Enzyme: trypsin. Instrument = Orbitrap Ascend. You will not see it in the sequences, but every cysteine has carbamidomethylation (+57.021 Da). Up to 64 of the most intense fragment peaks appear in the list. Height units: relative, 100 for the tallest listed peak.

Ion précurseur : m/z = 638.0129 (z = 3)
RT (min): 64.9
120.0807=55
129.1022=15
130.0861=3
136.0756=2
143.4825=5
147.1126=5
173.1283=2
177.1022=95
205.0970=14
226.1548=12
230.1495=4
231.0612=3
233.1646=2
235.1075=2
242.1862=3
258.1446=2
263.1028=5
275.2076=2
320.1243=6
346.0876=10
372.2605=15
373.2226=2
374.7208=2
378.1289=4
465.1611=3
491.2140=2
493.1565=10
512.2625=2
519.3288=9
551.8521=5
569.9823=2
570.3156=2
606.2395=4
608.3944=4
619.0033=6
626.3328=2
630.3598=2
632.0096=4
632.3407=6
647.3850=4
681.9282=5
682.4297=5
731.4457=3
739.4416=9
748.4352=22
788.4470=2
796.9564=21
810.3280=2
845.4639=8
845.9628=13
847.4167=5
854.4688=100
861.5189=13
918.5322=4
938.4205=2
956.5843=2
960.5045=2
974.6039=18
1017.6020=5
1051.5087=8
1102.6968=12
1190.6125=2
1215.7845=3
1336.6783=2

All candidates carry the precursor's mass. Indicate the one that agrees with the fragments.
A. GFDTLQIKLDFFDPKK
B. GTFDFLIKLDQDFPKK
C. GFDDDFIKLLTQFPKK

C, namely GFDDDFIKLLTQFPKK.

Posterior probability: 99%
Peak assignments: immonium F 120.0807, y1-H2O 129.1022, y1-NH3 130.0861, y1 147.1126, a2 177.1022, b2 205.0970, internal-PK 226.1548, internal-DD 231.0612, internal-FD-CO 235.1075, internal-IK 242.1862, internal-FD 263.1028, y2 275.2076, b3 320.1243, internal-DDD 346.0876, y3 372.2605, internal-FPK 373.2226, y6++ 374.7208, internal-FDD 378.1289, internal-DDFI 491.2140, internal-FDDD 493.1565, y4 519.3288, y9++ 551.8521, y14+++ 569.9823, y14+++ iso1 570.3156, y10++ 608.3944, y15+++ 619.0033, y5-NH3 630.3598, prec-H2O+++ 632.0096, prec-NH3+++ 632.3407, y5 647.3850, y11++ 681.9282, y11++ iso1 682.4297, y12++ 739.4416, y6 748.4352, y13-NH3++ 788.4470, y13++ 796.9564, b7 810.3280, y14-H2O++ 845.4639, y14-NH3++ 845.9628, y14++ 854.4688, y7 861.5189, b8 938.4205, y8-H2O 956.5843, y8 974.6039, b9 1051.5087, y9 1102.6968, y10 1215.7845